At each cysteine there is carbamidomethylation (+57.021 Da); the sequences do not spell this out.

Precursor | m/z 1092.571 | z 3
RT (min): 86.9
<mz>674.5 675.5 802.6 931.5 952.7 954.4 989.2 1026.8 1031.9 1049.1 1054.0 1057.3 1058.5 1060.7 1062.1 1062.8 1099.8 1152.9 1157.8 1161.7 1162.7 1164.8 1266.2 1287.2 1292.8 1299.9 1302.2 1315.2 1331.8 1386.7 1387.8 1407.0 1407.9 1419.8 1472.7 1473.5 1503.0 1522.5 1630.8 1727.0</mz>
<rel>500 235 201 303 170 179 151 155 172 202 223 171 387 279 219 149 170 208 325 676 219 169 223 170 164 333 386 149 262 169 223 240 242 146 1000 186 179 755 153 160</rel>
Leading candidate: TVLGELGINRVFSNGADLSGITEEQPLMVSK at M+1
P(correct): 0.60
Other candidates: TVLGELGINRVFSN(deam)GADLSGITEEQPLMVSK, 0.20
The extra dalton could be deamidation or an isotope peak.
Measured neutral mass: 3274.691 Da (M+1 peak)
Identified fragments, assuming the first: 674.5 = y6 | 675.5 = y6 M+1 | 802.6 = y7 | 931.5 = y8 | 1060.7 = y9 | 1062.1 = y20^2+ | 1152.9 = b11 | 1161.7 = y10 | 1162.7 = y10 M+1 | 1299.9 = b12 | 1331.8 = y12 | 1386.7 = b13

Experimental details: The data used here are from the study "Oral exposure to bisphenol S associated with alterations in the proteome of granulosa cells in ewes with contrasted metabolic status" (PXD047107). Sample species: Ovis aries. Recorded for this sample: strain: Ile-de-France; material: granulosa cells from preovulatory follicles; fraction: gel band 2. Cleaved with trypsin. Note that the instrument was LTQ Orbitrap Velos. Fragment tolerance: 0.5 m/z.